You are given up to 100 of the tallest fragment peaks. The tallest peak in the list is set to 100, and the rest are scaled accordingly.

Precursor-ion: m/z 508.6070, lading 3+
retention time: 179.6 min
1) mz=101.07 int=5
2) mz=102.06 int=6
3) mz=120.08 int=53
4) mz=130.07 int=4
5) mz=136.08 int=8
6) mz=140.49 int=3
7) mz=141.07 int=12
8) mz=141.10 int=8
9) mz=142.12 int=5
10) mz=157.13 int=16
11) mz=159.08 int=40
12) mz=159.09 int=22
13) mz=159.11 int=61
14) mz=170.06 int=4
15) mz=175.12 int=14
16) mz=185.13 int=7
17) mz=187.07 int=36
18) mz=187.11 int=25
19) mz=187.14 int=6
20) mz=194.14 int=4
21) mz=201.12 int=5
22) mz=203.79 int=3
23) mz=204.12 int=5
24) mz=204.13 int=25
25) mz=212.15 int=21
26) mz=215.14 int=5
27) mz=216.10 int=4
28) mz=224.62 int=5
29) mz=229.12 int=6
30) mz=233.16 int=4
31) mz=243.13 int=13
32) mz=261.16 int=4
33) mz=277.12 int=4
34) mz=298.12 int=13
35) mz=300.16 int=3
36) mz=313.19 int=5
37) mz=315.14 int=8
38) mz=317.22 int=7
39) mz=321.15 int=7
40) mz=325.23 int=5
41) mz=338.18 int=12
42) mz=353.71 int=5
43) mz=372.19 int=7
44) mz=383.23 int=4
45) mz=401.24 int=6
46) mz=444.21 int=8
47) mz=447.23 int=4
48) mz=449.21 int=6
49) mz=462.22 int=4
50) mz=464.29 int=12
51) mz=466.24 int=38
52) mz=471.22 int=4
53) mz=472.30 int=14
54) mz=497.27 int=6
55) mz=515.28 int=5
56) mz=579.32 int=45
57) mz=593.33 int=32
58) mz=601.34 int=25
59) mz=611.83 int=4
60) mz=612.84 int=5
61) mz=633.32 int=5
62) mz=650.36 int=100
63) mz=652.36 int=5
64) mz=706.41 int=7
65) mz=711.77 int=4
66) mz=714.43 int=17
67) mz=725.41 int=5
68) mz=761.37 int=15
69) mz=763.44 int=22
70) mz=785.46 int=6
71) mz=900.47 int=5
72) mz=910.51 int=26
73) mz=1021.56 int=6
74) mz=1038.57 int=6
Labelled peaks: 101.07 (imm(Q)) | 102.06 (imm(E)) | 120.08 (imm(F)) | 136.08 (imm(Y)) | 157.13 (internal-LA-CO) | 159.08 (a2) | 159.09 (imm(W)) | 175.12 (y1) | 185.13 (internal-LA) | 187.07 (b2) | 215.14 (internal-EI-CO) | 233.16 (internal-FL-CO) | 243.13 (internal-EI) | 261.16 (internal-FL) | 300.16 (b3) | 313.19 (internal-ALQ) | 315.14 (internal-WQ) | 321.15 (y2-NH3) | 338.18 (y2) | 449.21 (y3-NH3) | 466.24 (y3) | 579.32 (y4) | 612.84 (y9^2) | 650.36 (y5) | 761.37 (b6) | 763.44 (y6) | 910.51 (y7) | 1021.56 (y8-NH3) | 1038.57 (y8)
Peptide call: GEIWQFLALQYR
Confidence in the match: 0.99
Mods: none
Mass error: +3.9 ppm
Share of listed intensity explained: 55%
Order not fixed by the main ion series: G1-E2
Apparently also in the isolation window: SVLTGGLDALEFIGK (3+), giving 187.11 (b2) | 204.13 (y2) | 317.22 (y3) | 401.24 (b4) | 464.29 (y4) | 515.28 (b6) | 593.33 (y5) | 706.41 (y6)

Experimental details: The sample comes from Homo sapiens. Sample conditions: material: prostate tissue, FFPE radical prostatectomy; extract: whole cell protein extract, FASP digest; method: super-SILAC spike-in, SAX fractionation, Q Exactive. Digestion protease: trypsin. Method used for fragmentation: HCD.